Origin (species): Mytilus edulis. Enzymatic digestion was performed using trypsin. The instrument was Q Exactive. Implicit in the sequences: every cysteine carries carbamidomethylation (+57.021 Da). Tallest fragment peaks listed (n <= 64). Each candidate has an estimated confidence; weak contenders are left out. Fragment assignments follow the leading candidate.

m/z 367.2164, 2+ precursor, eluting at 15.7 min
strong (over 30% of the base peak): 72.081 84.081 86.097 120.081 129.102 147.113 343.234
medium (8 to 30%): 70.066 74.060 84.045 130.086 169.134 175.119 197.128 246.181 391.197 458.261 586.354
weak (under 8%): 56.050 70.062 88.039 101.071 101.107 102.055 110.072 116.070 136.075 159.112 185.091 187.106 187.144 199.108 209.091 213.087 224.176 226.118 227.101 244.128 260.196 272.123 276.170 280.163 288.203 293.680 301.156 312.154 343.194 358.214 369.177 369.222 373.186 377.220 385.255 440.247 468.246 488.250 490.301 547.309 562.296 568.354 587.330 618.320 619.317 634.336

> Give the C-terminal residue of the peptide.
Lysine, symbol K.

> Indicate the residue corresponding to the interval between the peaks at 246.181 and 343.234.
The residue mass of proline (P) is 97.053, which matches the gap of 97.053.

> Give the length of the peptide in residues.
It contains 7 residues.

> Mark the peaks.
y1 +K	147.113
y2 +V	246.181
y3 +P	343.234
y4 +F	490.301
b3 +GSV	244.128
b4 +F	391.197
b5 +P	488.250
y1-H2O	129.102
y1-NH3	130.086
b3-H2O	226.118
b4-H2O	373.186
parent-H2O^2+	358.214
internal SV-CO	159.112
internal PV-CO	169.134
internal SV	187.106
internal PV	197.128
imm P	70.066
imm V	72.081
imm K-NH3	84.081
imm K	101.107
imm F	120.081

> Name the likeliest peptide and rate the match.
GSVFPVK - very likely, 95%

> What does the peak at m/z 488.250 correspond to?
The peak at m/z 488.250 is assigned to b5, which represents the first 5 residues (GSVFP), charge 1+.